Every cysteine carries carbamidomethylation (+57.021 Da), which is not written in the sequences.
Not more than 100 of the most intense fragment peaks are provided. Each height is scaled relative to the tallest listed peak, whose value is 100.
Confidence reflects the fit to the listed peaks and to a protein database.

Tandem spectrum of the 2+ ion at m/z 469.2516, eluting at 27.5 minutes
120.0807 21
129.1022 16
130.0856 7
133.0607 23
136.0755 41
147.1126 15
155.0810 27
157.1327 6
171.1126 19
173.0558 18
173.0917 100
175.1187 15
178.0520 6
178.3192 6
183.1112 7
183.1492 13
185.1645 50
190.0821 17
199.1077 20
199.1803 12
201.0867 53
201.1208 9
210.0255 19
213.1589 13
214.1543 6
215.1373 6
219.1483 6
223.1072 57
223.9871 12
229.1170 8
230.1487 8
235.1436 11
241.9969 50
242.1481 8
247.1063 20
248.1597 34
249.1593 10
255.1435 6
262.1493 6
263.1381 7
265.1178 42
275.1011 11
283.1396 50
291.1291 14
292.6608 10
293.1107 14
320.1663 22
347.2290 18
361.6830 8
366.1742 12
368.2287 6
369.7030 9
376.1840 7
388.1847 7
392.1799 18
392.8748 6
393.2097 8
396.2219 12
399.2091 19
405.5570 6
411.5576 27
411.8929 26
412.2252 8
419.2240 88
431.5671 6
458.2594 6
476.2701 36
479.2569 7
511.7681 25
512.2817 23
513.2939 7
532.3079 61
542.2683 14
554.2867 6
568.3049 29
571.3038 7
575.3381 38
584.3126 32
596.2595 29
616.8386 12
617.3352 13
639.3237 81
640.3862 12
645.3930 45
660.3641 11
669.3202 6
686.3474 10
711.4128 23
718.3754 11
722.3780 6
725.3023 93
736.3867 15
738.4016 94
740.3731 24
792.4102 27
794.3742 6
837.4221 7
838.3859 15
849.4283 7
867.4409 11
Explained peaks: [(147.1126, "y1+"), (248.1597, "y2+"), (419.2240, "y4+"), (532.3079, "y5+"), (645.3930, "y6+"), (293.1107, "b2+"), (129.1022, "y1-H2O+"), (130.0856, "y1-NH3+"), (230.1487, "y2-H2O+"), (396.2219, "y7-NH3++"), (275.1011, "b2-H2O+"), (388.1847, "b3-H2O+"), (265.1178, "a2+"), (136.0755, "imm Y")]
What it could be:
- EYLIGNTK [almost certain, 98%]
Modified residues: none | Theoretical neutral mass: 936.4916 Da | Precursor mass error: -3.2 ppm | Matched intensity: 19% | Backbone bonds with an ion: 5 of 7 | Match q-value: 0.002 | Order taken from the database: E1-Y2, G5-N6

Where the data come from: The protease used was trypsin. Spectra were recorded on LTQ Orbitrap Elite using HCD fragmentation.